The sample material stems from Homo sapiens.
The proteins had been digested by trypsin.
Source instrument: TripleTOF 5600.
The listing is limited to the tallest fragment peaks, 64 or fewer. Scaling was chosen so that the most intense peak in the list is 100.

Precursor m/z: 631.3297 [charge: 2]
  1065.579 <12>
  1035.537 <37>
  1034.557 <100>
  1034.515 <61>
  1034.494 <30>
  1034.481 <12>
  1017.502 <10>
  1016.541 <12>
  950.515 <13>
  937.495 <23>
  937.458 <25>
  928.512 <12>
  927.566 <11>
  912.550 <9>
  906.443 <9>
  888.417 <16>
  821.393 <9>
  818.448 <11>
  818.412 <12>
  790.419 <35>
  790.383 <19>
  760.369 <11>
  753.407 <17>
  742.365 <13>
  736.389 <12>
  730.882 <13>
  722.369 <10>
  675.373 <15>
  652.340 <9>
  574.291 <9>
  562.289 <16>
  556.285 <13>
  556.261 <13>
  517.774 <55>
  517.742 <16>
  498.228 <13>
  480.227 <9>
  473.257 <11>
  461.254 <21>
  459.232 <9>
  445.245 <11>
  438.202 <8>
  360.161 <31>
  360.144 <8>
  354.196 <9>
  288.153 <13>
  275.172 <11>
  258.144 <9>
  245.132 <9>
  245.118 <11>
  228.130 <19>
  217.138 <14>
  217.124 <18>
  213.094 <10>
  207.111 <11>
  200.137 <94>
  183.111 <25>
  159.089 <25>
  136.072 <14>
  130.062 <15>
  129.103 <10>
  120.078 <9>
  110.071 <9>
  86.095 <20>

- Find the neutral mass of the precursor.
  1260.645 Da, which is the difference m/z − 1.00728 multiplied by 2.

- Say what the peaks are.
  {"275.172": "y2", "461.254": "y3", "562.289": "y4", "675.373": "y5", "790.419": "y6", "937.495": "y7", "1034.515": "y8", "517.774": "y8++", "228.130": "b2", "129.103": "y1-H2O", "258.144": "y2-NH3", "1017.502": "y8-NH3", "200.137": "a2", "574.291": "int PFDLT", "760.369": "int PFDLTW", "86.095": "imm. L/I", "120.078": "imm. F", "159.089": "imm. W"}

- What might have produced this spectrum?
  NLPFDLTWQK (99%)

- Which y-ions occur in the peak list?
  y2, y3, y4, y5, y6, y7 and y8.

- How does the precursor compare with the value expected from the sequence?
  The m/z should be 631.3324 in theory, so the error is -4.3 ppm.